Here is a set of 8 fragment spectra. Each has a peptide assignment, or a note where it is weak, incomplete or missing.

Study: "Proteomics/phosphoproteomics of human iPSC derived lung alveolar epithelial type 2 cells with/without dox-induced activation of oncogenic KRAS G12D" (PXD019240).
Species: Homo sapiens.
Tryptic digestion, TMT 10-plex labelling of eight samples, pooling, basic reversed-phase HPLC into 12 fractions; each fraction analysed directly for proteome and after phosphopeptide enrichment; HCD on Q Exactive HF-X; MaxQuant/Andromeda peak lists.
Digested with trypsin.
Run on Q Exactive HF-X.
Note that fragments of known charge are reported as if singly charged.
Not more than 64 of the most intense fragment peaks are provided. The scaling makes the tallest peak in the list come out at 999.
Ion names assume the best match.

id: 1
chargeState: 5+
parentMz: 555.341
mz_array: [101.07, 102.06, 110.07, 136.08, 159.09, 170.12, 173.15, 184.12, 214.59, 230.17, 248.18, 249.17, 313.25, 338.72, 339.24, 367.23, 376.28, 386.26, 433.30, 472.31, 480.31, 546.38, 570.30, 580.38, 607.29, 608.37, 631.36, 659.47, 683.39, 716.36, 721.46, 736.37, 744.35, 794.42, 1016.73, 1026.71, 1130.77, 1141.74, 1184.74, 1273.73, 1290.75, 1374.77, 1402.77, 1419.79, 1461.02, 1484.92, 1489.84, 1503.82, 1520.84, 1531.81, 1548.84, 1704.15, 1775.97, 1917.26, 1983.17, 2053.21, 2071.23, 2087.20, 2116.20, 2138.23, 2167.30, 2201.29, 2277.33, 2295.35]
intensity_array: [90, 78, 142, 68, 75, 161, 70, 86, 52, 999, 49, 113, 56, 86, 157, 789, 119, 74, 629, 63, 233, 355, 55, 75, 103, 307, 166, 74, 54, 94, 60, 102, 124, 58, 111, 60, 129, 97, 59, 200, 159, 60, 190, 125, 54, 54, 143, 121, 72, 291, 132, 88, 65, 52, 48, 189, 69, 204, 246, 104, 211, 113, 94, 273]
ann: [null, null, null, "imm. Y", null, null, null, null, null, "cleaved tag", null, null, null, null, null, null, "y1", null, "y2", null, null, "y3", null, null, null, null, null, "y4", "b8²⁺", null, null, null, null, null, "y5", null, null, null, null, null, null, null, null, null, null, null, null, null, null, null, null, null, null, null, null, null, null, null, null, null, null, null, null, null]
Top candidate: [+229.1629]-AK[+229.1629]VTMNDFDYLK[+229.1629]LLGK[+229.1629] [65%]; alternatively [+229.1629]-DFN[+0.9840]HINVELSLLGK[+229.1629]K[+229.1629]K[+229.1629] [10%]
More than one sequence is compatible with the scan.

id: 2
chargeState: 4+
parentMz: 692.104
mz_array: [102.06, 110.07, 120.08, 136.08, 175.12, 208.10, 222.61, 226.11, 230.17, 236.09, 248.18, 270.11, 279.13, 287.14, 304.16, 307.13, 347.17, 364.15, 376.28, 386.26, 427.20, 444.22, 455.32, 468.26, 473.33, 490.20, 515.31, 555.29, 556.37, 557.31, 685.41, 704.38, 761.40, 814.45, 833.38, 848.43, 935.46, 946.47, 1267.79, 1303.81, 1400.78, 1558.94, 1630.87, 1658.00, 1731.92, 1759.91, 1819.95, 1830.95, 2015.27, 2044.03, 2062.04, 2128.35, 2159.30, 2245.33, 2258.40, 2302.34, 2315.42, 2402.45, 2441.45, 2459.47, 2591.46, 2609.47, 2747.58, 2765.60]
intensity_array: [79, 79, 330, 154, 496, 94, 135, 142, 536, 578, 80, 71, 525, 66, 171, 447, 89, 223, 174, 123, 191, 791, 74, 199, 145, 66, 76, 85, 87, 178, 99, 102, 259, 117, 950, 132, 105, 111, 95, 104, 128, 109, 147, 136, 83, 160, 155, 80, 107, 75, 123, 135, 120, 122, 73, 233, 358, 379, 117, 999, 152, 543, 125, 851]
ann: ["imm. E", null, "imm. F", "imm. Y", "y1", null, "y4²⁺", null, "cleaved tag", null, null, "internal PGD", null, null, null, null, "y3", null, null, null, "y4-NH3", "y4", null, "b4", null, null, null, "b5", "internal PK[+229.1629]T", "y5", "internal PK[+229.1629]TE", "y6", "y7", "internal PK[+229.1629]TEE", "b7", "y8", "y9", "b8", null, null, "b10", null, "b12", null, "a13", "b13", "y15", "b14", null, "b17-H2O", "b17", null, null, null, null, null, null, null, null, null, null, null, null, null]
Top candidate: RPVDSYDIPK[+229.1629]TEEASSGFLPGDR [99%]
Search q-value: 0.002 | Residues the ladder does not order: R1-D4, Y6-D7, P9-K10, T11-E12, G21-D22

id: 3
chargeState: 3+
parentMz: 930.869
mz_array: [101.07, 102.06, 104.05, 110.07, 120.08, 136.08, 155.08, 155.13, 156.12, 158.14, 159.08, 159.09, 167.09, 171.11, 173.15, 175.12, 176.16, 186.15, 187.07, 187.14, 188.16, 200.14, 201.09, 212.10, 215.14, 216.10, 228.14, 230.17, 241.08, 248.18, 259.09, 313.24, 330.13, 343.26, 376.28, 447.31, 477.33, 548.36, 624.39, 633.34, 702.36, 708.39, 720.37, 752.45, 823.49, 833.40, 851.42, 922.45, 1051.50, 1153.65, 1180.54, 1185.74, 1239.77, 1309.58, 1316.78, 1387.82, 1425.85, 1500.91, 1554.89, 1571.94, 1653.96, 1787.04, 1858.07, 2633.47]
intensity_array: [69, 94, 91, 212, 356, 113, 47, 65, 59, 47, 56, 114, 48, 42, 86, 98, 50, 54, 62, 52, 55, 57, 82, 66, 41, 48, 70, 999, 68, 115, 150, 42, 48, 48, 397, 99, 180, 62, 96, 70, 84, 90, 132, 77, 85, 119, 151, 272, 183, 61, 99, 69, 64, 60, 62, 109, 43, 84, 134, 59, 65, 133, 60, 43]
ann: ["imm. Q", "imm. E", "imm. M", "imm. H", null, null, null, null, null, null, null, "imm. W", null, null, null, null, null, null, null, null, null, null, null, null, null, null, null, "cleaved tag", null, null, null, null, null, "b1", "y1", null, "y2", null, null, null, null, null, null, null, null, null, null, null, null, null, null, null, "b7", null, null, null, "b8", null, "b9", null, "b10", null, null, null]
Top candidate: [+229.1629]-LTGLHK[+229.1629]MWEVLESTTQTK[+229.1629] via the M+1 peak [85%]
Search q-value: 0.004 | Residues the ladder does not order: T2-M7, L11-Q16

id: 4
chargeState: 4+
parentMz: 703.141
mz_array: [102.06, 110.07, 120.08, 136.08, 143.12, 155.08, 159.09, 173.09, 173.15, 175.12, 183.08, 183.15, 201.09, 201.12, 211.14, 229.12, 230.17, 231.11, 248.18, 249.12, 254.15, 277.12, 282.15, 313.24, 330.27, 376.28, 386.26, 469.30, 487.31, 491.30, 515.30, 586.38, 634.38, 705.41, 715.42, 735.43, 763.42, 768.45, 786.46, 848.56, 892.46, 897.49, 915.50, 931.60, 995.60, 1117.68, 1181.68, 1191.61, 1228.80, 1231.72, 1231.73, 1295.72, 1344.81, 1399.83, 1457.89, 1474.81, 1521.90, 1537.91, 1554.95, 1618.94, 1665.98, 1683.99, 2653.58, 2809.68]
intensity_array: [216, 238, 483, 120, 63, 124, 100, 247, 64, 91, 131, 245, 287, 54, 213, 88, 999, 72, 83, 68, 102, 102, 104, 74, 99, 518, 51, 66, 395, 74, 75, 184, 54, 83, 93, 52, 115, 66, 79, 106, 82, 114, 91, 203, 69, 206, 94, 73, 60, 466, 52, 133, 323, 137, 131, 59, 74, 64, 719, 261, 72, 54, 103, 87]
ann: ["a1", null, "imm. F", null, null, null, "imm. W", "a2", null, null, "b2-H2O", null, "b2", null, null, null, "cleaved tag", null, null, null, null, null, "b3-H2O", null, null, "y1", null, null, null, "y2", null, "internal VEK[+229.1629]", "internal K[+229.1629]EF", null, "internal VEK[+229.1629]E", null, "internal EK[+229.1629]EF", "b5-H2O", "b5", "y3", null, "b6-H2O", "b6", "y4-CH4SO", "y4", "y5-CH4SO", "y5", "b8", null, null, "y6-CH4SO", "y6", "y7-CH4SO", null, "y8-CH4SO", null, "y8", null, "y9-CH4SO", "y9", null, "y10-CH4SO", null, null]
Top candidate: EAVEK[+229.1629]EFEPLLNWM[+15.9949]K[+229.1629]DK[+229.1629] [95%]
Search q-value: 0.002 | Residues the ladder does not order: E1-A2, V3-K5, F7-E8

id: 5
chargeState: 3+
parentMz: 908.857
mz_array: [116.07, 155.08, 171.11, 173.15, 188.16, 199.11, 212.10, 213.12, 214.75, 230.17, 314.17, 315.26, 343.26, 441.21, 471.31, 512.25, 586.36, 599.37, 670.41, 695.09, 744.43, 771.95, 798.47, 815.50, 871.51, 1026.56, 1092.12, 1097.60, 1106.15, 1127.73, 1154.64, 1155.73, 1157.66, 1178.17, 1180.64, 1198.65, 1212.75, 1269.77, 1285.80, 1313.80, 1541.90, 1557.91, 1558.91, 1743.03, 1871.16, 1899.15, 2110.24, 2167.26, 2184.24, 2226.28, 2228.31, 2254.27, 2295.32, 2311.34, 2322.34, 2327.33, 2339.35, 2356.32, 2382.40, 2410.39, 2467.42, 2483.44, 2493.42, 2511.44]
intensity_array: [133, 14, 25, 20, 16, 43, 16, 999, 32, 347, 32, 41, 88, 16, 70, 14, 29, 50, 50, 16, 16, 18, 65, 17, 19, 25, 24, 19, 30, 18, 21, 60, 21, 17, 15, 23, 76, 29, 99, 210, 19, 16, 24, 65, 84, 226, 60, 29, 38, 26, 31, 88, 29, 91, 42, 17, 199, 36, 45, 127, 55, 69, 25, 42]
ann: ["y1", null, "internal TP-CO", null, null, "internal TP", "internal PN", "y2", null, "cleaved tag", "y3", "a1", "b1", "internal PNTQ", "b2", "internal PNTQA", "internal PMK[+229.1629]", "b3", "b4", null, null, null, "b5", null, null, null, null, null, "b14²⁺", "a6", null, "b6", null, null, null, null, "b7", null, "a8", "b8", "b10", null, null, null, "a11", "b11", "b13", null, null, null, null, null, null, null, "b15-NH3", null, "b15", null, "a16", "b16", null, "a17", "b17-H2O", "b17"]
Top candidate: [+229.1629]-LQQAQK[+229.1629]GTPMK[+229.1629]PNTQATPP via the M+1 peak [99%]
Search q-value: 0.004 | Residues the ladder does not order: P9-M10, P12-N13

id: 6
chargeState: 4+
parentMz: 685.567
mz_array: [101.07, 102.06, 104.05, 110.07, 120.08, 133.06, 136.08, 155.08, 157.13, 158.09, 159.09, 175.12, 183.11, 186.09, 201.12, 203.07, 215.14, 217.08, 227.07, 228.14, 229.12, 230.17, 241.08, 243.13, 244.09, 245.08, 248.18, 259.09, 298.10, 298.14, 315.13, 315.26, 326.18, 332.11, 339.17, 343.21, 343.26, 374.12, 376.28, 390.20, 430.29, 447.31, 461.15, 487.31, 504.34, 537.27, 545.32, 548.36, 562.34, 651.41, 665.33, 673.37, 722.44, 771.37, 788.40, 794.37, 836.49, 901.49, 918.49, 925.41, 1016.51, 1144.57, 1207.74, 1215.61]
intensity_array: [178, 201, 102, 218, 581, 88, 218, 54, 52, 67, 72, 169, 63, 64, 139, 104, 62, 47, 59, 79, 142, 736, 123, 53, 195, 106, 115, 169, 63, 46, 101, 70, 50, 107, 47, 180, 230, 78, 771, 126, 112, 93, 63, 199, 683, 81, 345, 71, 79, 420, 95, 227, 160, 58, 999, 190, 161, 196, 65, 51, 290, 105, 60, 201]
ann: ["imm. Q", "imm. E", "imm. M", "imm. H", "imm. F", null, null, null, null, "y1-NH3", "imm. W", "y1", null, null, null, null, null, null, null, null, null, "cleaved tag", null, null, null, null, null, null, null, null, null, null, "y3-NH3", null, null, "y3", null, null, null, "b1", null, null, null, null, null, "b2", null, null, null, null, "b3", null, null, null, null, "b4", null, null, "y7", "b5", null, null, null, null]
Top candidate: [+229.1629]-C[+57.0215]FQEMLEEEEEHEWFIPAR via the M+1 peak [90%]
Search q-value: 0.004 | Residues the ladder does not order: L6-H12, E13-I16, P17-A18

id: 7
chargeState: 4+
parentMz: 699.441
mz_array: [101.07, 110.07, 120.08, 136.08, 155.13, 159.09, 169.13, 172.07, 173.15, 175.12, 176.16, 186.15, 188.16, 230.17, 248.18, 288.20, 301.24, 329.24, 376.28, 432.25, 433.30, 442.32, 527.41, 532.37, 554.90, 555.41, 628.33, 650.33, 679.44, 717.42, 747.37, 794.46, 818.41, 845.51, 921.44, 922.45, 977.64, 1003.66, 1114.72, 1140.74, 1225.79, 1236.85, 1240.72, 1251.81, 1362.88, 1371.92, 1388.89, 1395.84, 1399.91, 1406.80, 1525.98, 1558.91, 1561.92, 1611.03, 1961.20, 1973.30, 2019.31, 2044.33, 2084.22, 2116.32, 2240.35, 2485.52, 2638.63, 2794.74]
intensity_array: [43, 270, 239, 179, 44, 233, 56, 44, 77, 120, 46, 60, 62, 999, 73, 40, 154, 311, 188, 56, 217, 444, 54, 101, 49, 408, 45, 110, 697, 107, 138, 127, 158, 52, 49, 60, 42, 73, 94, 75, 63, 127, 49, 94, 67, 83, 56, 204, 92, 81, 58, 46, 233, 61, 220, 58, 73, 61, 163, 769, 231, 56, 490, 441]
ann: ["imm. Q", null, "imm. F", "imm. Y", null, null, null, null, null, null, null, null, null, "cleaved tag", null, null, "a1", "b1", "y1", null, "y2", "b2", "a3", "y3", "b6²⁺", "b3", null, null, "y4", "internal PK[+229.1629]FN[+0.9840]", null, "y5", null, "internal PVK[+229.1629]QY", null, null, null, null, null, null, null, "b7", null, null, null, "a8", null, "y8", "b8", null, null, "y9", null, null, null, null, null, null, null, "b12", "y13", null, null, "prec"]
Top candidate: [+229.1629]-VLIPVK[+229.1629]QYPK[+229.1629]FN[+0.9840]FVGK[+229.1629] [99%]
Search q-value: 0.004 | Residues the ladder does not order: P4-K6, P9-F11

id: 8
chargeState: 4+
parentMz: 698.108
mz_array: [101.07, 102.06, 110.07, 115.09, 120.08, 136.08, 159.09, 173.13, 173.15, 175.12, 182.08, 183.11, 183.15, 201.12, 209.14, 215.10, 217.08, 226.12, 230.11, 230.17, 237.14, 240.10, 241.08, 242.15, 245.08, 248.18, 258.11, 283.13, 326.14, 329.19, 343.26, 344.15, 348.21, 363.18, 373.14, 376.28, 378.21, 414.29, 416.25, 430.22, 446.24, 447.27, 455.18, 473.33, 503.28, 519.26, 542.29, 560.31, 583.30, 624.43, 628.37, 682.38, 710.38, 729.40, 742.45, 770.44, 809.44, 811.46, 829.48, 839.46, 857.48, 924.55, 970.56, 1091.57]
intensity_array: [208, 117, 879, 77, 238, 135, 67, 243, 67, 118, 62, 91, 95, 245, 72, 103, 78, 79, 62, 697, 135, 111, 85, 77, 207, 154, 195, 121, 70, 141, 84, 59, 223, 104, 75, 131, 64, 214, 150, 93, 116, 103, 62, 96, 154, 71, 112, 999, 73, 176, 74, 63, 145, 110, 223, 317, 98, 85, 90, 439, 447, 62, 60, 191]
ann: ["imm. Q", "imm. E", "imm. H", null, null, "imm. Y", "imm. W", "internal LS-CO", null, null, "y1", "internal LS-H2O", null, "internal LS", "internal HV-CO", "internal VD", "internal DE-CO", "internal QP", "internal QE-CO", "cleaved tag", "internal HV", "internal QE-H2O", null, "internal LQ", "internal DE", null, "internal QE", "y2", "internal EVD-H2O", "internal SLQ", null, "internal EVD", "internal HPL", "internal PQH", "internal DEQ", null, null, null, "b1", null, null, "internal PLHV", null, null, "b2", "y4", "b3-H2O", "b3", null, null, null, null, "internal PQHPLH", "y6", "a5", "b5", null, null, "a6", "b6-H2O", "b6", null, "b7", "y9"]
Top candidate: [+229.1629]-WSGPLSLQEVDEQPQHPLHVTY [99%]
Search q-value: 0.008 | Residues the ladder does not order: P4-L5, Q8-Q13, P14-H16, P17-L18, H19-V20